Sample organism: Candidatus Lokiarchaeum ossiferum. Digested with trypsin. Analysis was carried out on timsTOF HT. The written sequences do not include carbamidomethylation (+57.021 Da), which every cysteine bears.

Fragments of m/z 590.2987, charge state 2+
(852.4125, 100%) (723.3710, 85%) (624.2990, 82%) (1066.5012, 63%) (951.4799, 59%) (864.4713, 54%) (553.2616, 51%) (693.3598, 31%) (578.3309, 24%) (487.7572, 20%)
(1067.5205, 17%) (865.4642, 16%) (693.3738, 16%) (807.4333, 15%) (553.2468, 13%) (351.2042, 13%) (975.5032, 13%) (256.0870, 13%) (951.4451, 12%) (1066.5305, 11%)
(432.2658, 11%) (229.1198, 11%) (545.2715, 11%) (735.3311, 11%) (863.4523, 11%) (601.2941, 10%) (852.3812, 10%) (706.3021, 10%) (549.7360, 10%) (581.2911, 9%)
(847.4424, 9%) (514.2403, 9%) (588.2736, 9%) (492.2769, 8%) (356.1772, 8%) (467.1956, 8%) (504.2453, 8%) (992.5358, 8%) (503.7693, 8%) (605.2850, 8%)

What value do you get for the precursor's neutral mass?
First m/z − 1.00728, then × 2: 1178.583 Da.

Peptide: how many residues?
Residue count: 11.

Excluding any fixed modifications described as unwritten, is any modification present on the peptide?
No modification to report.

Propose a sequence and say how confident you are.
- IDVEVASDFGK	99%

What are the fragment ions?
- b2, 229.1198
- y3, 351.2042
- y5, 553.2616
- p-H2O++, 581.2911
- y6, 624.2990
- y7, 723.3710
- y8, 852.4125
- y9, 951.4799
- y10, 1066.5012

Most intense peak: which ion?
m/z: 852.4125 | Ion: y8 | Description: the last 8 residues (EVASDFGK), charge 1+